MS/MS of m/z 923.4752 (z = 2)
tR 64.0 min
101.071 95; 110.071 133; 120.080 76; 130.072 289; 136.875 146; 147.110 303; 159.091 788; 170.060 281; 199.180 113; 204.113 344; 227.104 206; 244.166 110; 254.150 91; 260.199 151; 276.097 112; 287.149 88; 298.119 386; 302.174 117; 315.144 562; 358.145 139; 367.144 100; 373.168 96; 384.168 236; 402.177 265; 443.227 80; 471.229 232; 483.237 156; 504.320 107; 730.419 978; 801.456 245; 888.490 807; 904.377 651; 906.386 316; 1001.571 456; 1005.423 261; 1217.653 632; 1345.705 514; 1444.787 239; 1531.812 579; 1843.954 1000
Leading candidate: WQSVQSEISAPEMILK
Chance of being right: 0.99
Next best: -
Calculated mass: 1844.9342 Da
Precursor error: +0.9 ppm
Explained intensity: 66%
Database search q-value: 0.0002
Observed mass: 1844.936 Da
Peaks accounted for:
ion	m/z
y1	147.110
y2	260.199
y4	504.320
y6	730.419
y7	801.456
y8	888.490
y9	1001.571
y11	1217.653
y12	1345.705
y13	1444.787
y14	1531.812
b2	315.144
b3	402.177
b2-NH3	298.119
b3-H2O	384.168
b4-H2O	483.237
a2	287.149
int(PE)	227.104
int(PEM)	358.145
int(QSVQ)	443.227
int(PEMI)	471.229
imm Q	101.071
imm W	159.091

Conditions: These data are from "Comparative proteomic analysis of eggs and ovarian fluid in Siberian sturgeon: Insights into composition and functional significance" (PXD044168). Species of origin: Acipenser baerii. The protease here was trypsin. Measurements were performed with Orbitrap Exploris 480 as the instrument.